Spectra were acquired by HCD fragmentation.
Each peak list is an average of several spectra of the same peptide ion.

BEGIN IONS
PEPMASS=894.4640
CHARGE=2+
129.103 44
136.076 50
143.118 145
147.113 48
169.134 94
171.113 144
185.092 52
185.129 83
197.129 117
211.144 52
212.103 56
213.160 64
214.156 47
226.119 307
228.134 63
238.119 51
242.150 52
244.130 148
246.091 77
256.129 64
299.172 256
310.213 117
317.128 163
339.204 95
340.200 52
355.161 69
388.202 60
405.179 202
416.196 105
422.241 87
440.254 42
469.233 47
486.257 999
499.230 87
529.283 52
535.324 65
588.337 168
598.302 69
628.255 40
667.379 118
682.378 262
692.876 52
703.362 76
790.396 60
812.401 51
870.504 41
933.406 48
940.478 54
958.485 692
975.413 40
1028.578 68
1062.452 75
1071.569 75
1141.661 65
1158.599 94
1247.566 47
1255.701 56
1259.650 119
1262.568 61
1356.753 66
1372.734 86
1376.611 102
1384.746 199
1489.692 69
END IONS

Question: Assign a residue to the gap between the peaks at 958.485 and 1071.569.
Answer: It works out to 113.084, which fits leucine or isoleucine (L/I) (residue mass 113.084).

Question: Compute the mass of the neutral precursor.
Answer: The neutral mass is 1786.913 Da, from (m/z − 1.00728) × 2.

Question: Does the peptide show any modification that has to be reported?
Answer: Yes. To report: deamidation on N13.

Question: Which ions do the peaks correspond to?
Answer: 147.113: y1 +K, 588.337: y6, 703.362: y7 +N[Deamidated], 790.396: y8 +S, 958.485: y10 +PA, 1071.569: y11 +I, 1158.599: y12 +S, 1259.650: y13 +T, 1372.734: y14 +L, 246.091: b3 +GGM, 317.128: b4 +A, 416.196: b5 +V, 529.283: b6 +L, 129.103: y1-H2O, 940.478: y10-H2O, 388.202: a5, 238.119: internal PAS-H2O, 256.129: internal PAS

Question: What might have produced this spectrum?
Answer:
1) GGMAVLTSIPASN[Deamidated]GAELAK (prob. 0.99)

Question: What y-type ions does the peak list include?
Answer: y1, y6, y7, y8, y10, y11, y12, y13 and y14.

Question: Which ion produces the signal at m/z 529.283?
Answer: The peak at m/z 529.283 belongs to b6, i.e. the first 6 residues (GGMAVL), charge 1+.

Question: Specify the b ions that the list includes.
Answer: b3, b4, b5 and b6.